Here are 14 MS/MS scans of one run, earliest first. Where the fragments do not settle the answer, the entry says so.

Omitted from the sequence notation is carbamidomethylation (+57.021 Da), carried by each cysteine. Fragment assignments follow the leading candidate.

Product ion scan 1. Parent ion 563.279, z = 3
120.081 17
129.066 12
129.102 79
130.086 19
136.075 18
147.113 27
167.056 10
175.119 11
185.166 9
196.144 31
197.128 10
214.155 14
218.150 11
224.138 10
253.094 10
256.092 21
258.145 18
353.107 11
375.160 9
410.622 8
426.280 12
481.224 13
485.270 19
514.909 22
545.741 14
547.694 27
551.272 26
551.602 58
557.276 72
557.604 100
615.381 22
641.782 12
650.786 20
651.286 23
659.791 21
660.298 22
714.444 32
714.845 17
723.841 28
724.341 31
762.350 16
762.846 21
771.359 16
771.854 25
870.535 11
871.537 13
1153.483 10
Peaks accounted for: 129.102 [y1-H2O], 130.086 [y1-NH3], 136.075 [imm(Y)], 147.113 [y1], 214.155 [a2], 224.138 [b2-H2O], 481.224 [y8(2+)], 545.741 [y9(2+)], 557.276 [parent-H2O(3+)], 557.604 [parent-NH3(3+)], 650.786 [y11-H2O(2+)], 651.286 [y11-NH3(2+)], 659.791 [y11(2+)], 660.298 [y11(2+) 13C], 714.845 [y12-H2O(2+)], 723.841 [y12(2+)], 724.341 [y12(2+) 13C], 762.350 [b13-H2O(2+)], 762.846 [b13-NH3(2+)], 771.359 [b13(2+)], 771.854 [b13(2+) 13C]
Leading candidate: QIKVEEGQSVYIEK + a calcium ion in place of two protons (+37.947 Da) (site open), 40%; or something else, 60%

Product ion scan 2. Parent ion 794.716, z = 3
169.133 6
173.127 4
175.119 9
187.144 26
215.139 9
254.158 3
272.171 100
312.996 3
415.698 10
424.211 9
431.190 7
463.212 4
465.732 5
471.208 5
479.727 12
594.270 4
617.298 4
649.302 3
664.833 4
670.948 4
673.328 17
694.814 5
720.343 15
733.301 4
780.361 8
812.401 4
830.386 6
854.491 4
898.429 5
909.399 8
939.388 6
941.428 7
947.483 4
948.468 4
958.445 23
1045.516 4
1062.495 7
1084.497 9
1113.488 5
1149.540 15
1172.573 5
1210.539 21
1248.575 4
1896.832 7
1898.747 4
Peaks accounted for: 175.119 [y1], 187.144 [a2], 215.139 [b2], 254.158 [y2-H2O], 272.171 [y2], 431.190 [int(PGFE)], 617.298 [y5], 780.361 [y6], 898.429 [b8-H2O], 909.399 [y7], 1084.497 [y18(2+)], 1113.488 [y9], 1172.573 [b10], 1210.539 [y10]
Leading candidate: TLPPQHQNQQPGFEYVMDPR, 90%
Elemental formula: C105H156N30O32S
Protein's organism: Bacillus atrophaeus
Residues the ladder does not order: T1-L2, P3-Q10, G12-F13, V16-D18

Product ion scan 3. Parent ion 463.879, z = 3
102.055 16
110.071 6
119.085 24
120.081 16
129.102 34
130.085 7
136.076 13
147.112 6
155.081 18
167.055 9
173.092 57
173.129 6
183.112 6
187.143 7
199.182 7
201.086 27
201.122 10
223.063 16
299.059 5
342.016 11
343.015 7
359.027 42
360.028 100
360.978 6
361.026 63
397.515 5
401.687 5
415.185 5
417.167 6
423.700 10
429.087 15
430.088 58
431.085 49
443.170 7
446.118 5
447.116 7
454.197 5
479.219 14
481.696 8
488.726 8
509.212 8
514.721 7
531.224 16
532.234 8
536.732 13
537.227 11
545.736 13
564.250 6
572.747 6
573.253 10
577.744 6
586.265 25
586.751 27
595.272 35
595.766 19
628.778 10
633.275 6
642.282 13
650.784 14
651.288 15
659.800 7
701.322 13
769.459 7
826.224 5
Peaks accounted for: 102.055 [imm(E)], 120.081 [imm(F)], 129.102 [y1-H2O], 130.085 [y1-NH3], 147.112 [y1], 173.092 [a2], 201.086 [b2], 201.122 [y2-NH3], 415.185 [b4], 479.219 [y8-H2O(2+)], 536.732 [y9-H2O(2+)], 537.227 [y9-NH3(2+)], 545.736 [y9(2+)], 586.265 [y10-H2O(2+)], 586.751 [y10-NH3(2+)], 595.272 [y10(2+)], 650.784 [y11-H2O(2+)], 651.288 [y11-NH3(2+)], 659.800 [y11(2+)]
Leading candidate: AEVDETIFQTAK with a calcium ion in place of two protons (+37.947 Da); the site is not settled, 30%; or something else, 70%

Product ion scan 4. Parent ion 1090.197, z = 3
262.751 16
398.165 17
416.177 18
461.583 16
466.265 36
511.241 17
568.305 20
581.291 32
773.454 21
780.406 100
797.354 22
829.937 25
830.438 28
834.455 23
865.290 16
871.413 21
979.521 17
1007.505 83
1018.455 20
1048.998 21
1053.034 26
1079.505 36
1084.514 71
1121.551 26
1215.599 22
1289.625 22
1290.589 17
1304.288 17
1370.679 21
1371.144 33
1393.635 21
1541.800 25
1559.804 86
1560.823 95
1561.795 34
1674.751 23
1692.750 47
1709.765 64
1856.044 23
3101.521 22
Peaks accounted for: 398.165 [b4-H2O], 416.177 [b4], 466.265 [y4], 568.305 [y10(2+)], 581.291 [y5], 780.406 [y15(2+)], 797.354 [b14-NH3(2+)], 829.937 [y16(2+)], 830.438 [y16(2+) 13C], 1007.505 [y9], 1053.034 [y20(2+)], 1084.514 [parent-NH3(3+)], 1121.551 [y21(2+)], 1215.599 [y23(2+)], 1370.679 [y25(2+)], 1393.635 [b26-NH3(2+)], 1541.800 [y15-H2O], 1559.804 [y15], 1692.750 [b15-NH3], 1709.765 [b15]
Leading candidate: QADTIYFTSHMDTVVPGNGVKPTVEN[Deamidated]GYVK, 90%
Elemental formula: C145H222N36O48S
Protein's organism: Bacillus atrophaeus
Residues the ladder does not order: Q1-T4, Y6-F7, T8-S9, M11-V14, P16-V20, P22-E25, G27-K30

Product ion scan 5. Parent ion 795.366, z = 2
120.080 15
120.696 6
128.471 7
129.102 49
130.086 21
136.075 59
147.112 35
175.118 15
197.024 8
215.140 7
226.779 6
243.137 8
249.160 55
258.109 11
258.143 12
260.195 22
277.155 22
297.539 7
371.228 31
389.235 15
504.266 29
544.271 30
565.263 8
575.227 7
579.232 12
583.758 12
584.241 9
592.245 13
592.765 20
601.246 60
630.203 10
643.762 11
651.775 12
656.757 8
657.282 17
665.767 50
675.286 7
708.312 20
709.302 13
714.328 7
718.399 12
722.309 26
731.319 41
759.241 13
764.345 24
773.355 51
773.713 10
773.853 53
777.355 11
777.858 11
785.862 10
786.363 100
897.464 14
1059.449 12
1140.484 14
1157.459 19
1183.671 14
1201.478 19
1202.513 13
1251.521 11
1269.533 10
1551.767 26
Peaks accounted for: 129.102 [y1-H2O], 130.086 [y1-NH3], 136.075 [imm(Y)], 147.112 [y1], 249.160 [a2], 260.195 [y2], 277.155 [b2], 371.228 [y3-H2O], 389.235 [y3], 504.266 [y4], 630.203 [b5], 657.282 [y11(2+)], 718.399 [y6], 759.241 [b6], 786.363 [parent-H2O(2+)], 1201.478 [b10]
Leading candidate: YLEGEEITIDELK plus a calcium ion in place of two protons (+37.947 Da), site not determined, 90%
Protein's organism: Bacillus atrophaeus

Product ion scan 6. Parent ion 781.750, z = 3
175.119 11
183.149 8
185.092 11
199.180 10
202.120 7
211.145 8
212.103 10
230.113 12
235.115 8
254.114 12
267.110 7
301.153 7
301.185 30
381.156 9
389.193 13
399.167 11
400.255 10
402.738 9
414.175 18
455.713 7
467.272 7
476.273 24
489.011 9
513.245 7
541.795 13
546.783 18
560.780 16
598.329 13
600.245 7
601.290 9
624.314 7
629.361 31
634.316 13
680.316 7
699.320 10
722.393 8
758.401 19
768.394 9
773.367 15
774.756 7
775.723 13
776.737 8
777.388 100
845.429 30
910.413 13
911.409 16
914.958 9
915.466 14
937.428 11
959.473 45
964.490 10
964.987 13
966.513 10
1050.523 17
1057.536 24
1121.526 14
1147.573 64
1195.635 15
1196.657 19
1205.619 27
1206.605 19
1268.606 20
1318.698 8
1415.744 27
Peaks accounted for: 175.119 [y1], 212.103 [int(AAS-H2O)], 230.113 [int(AAS)], 389.193 [y7(2+)], 402.738 [b7(2+)], 467.272 [b8-H2O(2+)], 476.273 [b8(2+)], 541.795 [b9(2+)], 598.329 [b10(2+)], 722.393 [int(PLNIHF)], 777.388 [y7], 1050.523 [y10], 1147.573 [y11]
Leading candidate: KTPLNIHFMLPSSVPAASFER picked at isotope +1, 90%
Elemental formula: C107H168N28O29S
Protein's organism: Bacillus atrophaeus
Residues the ladder does not order: K1-H7, S12-V14, P15-E20

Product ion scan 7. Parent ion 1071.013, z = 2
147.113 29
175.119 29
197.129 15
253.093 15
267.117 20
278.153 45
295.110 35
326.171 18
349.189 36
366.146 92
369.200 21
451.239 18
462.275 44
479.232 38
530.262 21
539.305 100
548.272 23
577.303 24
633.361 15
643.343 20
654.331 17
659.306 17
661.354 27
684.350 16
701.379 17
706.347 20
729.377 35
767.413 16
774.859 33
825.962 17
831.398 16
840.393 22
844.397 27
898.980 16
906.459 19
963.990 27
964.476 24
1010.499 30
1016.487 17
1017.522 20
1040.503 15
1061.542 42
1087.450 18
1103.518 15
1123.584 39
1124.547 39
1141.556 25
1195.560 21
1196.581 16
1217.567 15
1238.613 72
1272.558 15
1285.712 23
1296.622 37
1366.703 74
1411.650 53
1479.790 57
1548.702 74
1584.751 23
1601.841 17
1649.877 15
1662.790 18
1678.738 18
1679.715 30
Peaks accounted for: 147.113 [y1], 253.093 [int(HD)], 267.117 [a2], 278.153 [y2], 295.110 [b2], 349.189 [y3], 366.146 [b3], 451.239 [a4], 462.275 [y4], 479.232 [b4], 577.303 [y5], 659.306 [b12-H2O(2+)], 701.379 [a6], 706.347 [y6], 729.377 [b6], 774.859 [y14(2+)], 831.398 [y15(2+)], 844.397 [b7], 906.459 [y8], 1016.487 [b9], 1103.518 [b10], 1124.547 [y10], 1195.560 [y11], 1296.622 [y12], 1411.650 [y13], 1548.702 [y14], 1678.738 [b15]
Leading candidate: YMALLHDTASMTVEDLAMK picked at isotope +1, 99%
Elemental formula: C92H150N22O30S3
Protein's organism: Bacillus atrophaeus
Residues the ladder does not order: Y1-M2, T12-V13

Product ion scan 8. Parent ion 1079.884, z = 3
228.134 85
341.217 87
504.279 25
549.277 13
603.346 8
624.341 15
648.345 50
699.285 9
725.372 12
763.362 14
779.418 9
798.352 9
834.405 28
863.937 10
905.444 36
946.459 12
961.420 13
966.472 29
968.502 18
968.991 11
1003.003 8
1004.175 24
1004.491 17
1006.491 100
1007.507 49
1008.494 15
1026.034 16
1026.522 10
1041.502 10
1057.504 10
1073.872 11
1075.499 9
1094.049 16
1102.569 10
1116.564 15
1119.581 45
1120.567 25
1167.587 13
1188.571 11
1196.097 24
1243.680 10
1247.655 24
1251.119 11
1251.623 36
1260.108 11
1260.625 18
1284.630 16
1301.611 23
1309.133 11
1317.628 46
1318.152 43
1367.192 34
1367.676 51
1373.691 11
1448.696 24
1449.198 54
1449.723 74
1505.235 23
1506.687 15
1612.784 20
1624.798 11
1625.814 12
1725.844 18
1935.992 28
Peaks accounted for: 228.134 [b2], 341.217 [b3], 504.279 [b4], 549.277 [y4], 603.346 [b5], 624.341 [y11(2+)], 648.345 [y5], 725.372 [y13(2+)], 763.362 [y6], 834.405 [y7], 905.444 [y8], 966.472 [y25(3+)], 968.502 [y17(2+)], 1006.491 [y9], 1073.872 [parent-H2O(3+)], 1094.049 [y19(2+)], 1102.569 [y10-NH3], 1116.564 [b19(2+)], 1119.581 [y10], 1167.587 [y20(2+)], 1188.571 [b10], 1196.097 [y21(2+)], 1247.655 [y11], 1251.623 [y22-H2O(2+)], 1260.625 [y22(2+)], 1309.133 [y23-H2O(2+)], 1318.152 [y23(2+)], 1367.676 [y24(2+)], 1449.198 [y25(2+)], 1449.723 [y13], 1612.784 [y14], 1625.814 [b14], 1725.844 [y15], 1935.992 [y17]
Leading candidate: NILYVDQ[Deamidated]GFHNPLLYSDKITAADVSWTR, 65%; or NILYVDQGFHNPLLYSDKITAADVSWTR picked at isotope +1, 25%
Deamidation and a 13C precursor both add about 1 Da.
Protein's organism: Bacillus atrophaeus

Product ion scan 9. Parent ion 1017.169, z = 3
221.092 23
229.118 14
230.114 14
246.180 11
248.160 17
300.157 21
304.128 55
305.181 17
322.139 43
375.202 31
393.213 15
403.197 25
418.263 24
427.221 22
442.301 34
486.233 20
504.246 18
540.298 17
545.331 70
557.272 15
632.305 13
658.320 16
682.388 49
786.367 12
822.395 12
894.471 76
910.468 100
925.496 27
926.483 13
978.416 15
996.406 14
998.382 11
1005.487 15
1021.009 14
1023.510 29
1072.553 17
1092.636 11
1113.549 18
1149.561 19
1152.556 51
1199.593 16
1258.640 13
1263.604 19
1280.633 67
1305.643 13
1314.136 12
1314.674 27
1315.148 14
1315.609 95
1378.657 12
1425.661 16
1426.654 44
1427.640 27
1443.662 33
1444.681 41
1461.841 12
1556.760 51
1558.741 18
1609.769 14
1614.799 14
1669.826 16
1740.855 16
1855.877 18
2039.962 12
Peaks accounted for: 221.092 [b2], 229.118 [int(LD)], 230.114 [int(TQ)], 248.160 [y2], 300.157 [int(ALD)], 304.128 [b3-H2O], 322.139 [b3], 403.197 [b4-H2O], 486.233 [int(WALD)], 504.246 [b5-H2O], 545.331 [y5], 632.305 [b6-H2O], 658.320 [y11(2+)], 682.388 [y6], 822.395 [b8], 894.471 [y8], 1005.487 [y9-H2O], 1023.510 [y9], 1113.549 [y19(2+)], 1152.556 [y10], 1199.593 [y21(2+)], 1263.604 [y22(2+)], 1305.643 [y23-NH3(2+)], 1314.136 [y23(2+)], 1315.609 [y11], 1378.657 [b13], 1425.661 [y12-H2O], 1426.654 [y12-NH3], 1443.662 [y12], 1556.760 [y13], 1669.826 [y14], 1740.855 [y15], 1855.877 [y16]
Leading candidate: YGTVTQTAWALDALLQYEEPDHPSITK picked at isotope +2, 99%
Elemental formula: C138H207N33O45
Protein's organism: Bacillus atrophaeus
Residues the ladder does not order: Y1-G2, T7-A8, W9-L11, P20-D21, P23-I25, T26-K27

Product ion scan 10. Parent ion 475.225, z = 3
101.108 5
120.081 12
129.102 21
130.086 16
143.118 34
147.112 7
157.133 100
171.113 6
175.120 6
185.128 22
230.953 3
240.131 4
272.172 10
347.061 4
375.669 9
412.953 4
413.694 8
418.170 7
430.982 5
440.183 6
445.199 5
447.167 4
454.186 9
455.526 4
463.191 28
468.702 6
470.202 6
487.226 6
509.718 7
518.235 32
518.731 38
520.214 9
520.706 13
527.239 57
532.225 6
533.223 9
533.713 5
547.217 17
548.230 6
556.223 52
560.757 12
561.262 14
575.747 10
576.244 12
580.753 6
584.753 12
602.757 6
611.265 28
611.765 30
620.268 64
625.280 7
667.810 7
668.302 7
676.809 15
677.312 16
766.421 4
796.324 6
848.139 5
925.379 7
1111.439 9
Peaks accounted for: 101.108 [imm(K)], 120.081 [imm(F)], 129.102 [y1-H2O], 130.086 [y1-NH3], 147.112 [y1], 157.133 [a2], 185.128 [b2], 518.235 [y8-H2O(2+)], 518.731 [y8-NH3(2+)], 527.239 [y8(2+)], 575.747 [y9-H2O(2+)], 576.244 [y9-NH3(2+)], 584.753 [y9(2+)], 611.265 [y10-H2O(2+)], 611.765 [y10-NH3(2+)], 620.268 [y10(2+)], 667.810 [y11-H2O(2+)], 668.302 [y11-NH3(2+)], 676.809 [y11(2+)], 677.312 [y11(2+) 13C]
Leading candidate: ALADFGQLFFEK, carrying a calcium ion in place of two protons (+37.947 Da) at an undetermined site, 40%; or something else, 60%

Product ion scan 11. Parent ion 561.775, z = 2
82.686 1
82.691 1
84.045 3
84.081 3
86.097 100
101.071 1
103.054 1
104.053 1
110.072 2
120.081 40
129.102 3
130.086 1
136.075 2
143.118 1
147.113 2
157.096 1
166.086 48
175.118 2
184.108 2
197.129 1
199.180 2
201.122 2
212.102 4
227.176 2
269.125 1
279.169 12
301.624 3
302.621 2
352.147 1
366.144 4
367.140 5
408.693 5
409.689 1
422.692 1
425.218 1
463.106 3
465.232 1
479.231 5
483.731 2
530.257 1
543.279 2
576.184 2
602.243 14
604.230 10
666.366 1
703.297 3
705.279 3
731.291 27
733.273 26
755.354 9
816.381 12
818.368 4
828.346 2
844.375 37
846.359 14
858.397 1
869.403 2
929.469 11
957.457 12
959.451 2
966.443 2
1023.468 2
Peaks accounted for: 86.097 [imm(L/I)], 120.081 [imm(F)], 129.102 [a2], 157.096 [b2], 166.086 [y1], 184.108 [int(PN-CO)], 199.180 [int(LL-CO)], 212.102 [int(PN)], 227.176 [int(LL)], 269.125 [int(GPN)], 279.169 [y2], 543.279 [y4], 703.297 [a7], 731.291 [b7], 755.354 [y6], 816.381 [a8], 844.375 [b8], 869.403 [y7], 929.469 [a9], 957.457 [b9], 966.443 [y8], 1023.468 [y9]
Leading candidate: VGPNPDELLF and a sodium ion in place of a proton (+21.982 Da), position not fixed by the fragments, 90%
Protein's organism: Bacillus atrophaeus

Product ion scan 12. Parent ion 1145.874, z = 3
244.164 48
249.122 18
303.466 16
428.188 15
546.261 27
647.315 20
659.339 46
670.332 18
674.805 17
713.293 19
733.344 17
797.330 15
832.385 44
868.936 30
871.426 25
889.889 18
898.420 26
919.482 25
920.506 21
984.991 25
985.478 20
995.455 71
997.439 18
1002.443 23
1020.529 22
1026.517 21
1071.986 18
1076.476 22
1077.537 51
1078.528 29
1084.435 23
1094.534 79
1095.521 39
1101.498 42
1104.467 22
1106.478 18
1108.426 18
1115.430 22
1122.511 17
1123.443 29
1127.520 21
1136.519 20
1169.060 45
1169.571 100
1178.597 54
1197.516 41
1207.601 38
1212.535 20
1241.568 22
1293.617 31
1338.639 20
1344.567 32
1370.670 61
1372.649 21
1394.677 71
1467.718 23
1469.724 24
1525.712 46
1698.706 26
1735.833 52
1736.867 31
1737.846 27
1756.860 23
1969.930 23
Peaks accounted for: 244.164 [y2], 647.315 [y6], 713.293 [b6], 832.385 [y8], 995.455 [y9], 1084.435 [b9], 1094.534 [y10], 1197.516 [b10], 1207.601 [y11], 1293.617 [b22-NH3(2+)], 1344.567 [b11], 1370.670 [y12], 1394.677 [b24(2+)], 1469.724 [y13], 1756.860 [y16-H2O]
Leading candidate: SDHEMINQELFTQSAFSVYLVYNANASMPK picked at isotope +1, 90%
Elemental formula: C152H228N38O49S2
Protein's organism: Bacillus atrophaeus
Residues the ladder does not order: S1-I6, N7-E9, T12-S17, N23-A24, N25-M28, P29-K30

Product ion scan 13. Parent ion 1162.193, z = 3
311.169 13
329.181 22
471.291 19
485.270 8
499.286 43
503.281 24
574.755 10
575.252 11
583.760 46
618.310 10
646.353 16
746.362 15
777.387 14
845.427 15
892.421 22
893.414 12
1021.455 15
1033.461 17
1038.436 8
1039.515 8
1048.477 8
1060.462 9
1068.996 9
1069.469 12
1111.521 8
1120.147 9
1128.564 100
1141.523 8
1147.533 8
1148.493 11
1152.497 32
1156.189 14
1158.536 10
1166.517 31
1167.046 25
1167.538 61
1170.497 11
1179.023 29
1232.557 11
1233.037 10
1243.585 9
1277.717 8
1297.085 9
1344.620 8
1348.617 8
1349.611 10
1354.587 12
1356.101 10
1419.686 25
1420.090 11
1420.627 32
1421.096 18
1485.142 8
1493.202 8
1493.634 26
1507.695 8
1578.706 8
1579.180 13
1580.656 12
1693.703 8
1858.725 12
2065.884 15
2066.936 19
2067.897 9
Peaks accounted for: -
Leading candidate: no reliable match

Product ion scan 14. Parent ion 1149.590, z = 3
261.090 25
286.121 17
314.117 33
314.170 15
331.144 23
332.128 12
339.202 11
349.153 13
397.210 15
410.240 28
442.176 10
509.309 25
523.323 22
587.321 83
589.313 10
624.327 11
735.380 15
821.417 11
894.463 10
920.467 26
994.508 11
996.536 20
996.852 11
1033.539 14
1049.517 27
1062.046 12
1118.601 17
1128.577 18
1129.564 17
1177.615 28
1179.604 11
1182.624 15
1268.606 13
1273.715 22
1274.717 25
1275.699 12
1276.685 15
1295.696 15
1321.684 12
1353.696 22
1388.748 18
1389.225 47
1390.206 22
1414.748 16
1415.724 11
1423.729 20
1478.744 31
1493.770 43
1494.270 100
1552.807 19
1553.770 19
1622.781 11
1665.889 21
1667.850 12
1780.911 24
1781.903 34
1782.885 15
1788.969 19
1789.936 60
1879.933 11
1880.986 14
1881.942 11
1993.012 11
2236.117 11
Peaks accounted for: 261.090 [b2], 314.117 [b3-H2O], 331.144 [int(MAQ)], 332.128 [b3], 339.202 [int(QPI)], 397.210 [int(PIAD)], 410.240 [int(AQPI)], 442.176 [b4-H2O], 589.313 [y9(2+)], 735.380 [y5], 920.467 [y7], 1049.517 [y8], 1177.615 [y9], 1182.624 [y19(2+)], 1276.685 [y10], 1353.696 [y22(2+)], 1389.225 [y23(2+)], 1423.729 [y11], 1494.270 [y25(2+)], 1552.807 [y12], 1665.889 [y13], 1780.911 [y14], 1781.903 [y14 13C], 1879.933 [y15]
Leading candidate: EMAQPIADNLQ[Deamidated]LELVDIEFVKEGQNWFLR, 45%; or EMAQPIADN[Deamidated]LQLELVDIEFVKEGQNWFLR, 25%; or EMAQPIADNLQLELVDIEFVKEGQNWFLR picked at isotope +1, 20%
Deamidation and a 13C precursor both add about 1 Da.
Protein's organism: Bacillus atrophaeus

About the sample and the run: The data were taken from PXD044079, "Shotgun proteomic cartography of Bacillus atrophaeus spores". Sample from Bacillus atrophaeus ATCC 9372. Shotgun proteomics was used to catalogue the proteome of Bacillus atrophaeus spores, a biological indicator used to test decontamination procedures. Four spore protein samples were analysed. Conditions of this sample: strain: ATCC 9372; material: spores; extract: SDS-PAGE single band, trypsin digest. The peptides result from digestion with trypsin. For these measurements the instrument was Q Exactive HF.